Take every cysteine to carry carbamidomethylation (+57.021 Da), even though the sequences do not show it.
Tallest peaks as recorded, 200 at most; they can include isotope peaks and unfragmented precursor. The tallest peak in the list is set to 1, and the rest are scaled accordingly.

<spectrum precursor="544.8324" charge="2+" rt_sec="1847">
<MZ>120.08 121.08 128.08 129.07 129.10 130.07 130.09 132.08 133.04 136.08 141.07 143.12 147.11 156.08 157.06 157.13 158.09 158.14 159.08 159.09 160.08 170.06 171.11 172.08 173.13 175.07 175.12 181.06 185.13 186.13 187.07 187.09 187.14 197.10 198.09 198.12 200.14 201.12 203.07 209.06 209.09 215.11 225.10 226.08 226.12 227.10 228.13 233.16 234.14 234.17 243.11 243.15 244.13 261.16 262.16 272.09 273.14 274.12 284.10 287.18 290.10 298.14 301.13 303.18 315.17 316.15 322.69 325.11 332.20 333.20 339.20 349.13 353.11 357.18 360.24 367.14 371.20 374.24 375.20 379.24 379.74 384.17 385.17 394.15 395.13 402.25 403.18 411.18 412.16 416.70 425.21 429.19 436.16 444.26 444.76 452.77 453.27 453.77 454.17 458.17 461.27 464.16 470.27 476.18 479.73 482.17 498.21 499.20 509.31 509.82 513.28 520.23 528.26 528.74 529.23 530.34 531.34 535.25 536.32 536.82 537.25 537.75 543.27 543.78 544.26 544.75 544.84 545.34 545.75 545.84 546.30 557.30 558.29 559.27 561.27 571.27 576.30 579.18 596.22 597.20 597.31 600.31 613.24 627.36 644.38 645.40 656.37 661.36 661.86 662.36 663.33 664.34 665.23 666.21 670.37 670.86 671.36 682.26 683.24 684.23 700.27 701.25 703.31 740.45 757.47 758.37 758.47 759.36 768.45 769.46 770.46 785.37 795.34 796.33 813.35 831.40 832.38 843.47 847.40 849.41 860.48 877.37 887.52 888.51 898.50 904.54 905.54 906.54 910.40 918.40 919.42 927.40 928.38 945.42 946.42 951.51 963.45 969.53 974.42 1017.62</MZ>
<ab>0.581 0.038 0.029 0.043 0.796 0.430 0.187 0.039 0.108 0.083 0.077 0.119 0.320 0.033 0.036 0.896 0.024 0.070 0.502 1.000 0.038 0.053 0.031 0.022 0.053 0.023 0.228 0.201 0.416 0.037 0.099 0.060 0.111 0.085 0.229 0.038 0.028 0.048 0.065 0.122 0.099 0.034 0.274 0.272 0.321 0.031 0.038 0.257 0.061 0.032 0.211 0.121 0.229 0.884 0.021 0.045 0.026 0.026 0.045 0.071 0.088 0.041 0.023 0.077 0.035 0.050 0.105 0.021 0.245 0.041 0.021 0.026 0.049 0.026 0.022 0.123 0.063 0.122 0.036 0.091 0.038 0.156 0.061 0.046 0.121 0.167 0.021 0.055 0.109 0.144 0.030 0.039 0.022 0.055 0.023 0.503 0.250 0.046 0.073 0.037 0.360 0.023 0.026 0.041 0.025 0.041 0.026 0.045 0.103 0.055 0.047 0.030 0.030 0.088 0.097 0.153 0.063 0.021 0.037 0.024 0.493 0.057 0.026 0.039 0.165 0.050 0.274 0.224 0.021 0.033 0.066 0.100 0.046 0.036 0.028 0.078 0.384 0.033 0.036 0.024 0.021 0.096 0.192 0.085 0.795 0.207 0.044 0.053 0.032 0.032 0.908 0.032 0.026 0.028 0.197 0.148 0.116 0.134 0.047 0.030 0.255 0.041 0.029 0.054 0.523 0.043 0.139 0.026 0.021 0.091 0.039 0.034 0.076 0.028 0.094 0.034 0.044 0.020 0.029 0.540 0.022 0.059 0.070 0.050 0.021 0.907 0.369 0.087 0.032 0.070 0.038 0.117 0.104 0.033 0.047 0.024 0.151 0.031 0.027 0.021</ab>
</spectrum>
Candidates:
  AIFINKVQR: 0.99
Theoretical neutral mass: 1087.6502 Da
Cleavages seen: 8 of 8
Stretches of unproven order: none
Fragment assignments:
| m/z | ion |
|---|---|
| 904.54 | y7 |
| 157.13 | a2 |
| 644.38 | y5 |
| 120.08 | imm(F) |
| 757.47 | y6 |
| 452.77 | y7++ |
| 185.13 | b2 |
| 905.54 | y7 13C |
| 453.27 | y7++ 13C |
| 332.20 | b3 |
| 175.12 | y1 |
| 402.25 | y3 |
| 530.34 | y4 |
| 758.47 | y6 13C |
| 322.69 | y5++ |
| 509.31 | y8++ |
| 379.24 | y6++ |
| 769.46 | b7-NH3 |
| 906.54 | y7 13C2 |
| 627.36 | y5-NH3 |
| 303.18 | y2 |
| 158.14 | a2 13C |
| 531.34 | y4 13C |
| 444.26 | y7-NH3++ |
| 509.82 | y8++ 13C |
| 453.77 | y7++ 13C2 |
| 333.20 | b3 13C |
| 770.46 | b7-NH3 13C |
| 121.08 | imm(F) 13C |
| 379.74 | y6++ 13C |
| 186.13 | b2 13C |
| 536.32 | precursor-NH3++ |
| 470.27 | int NKVQ |
| 536.82 | precursor-NH3++ 13C |
| 158.09 | y1-NH3 |
| 444.76 | y7-NH3++ 13C |
| 1017.62 | y8 |

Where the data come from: The sample derives from Dicentrarchus labrax. Serum proteins run briefly into SDS-PAGE, excised as a single band, trypsin digested; peptides separated by reverse-phase nanoLC (Vanquish Neo) and analysed label-free on an Orbitrap Exploris 480. The sample: material: blood serum. Proteolysis was carried out with trypsin. MS/MS acquired on Orbitrap Exploris 480.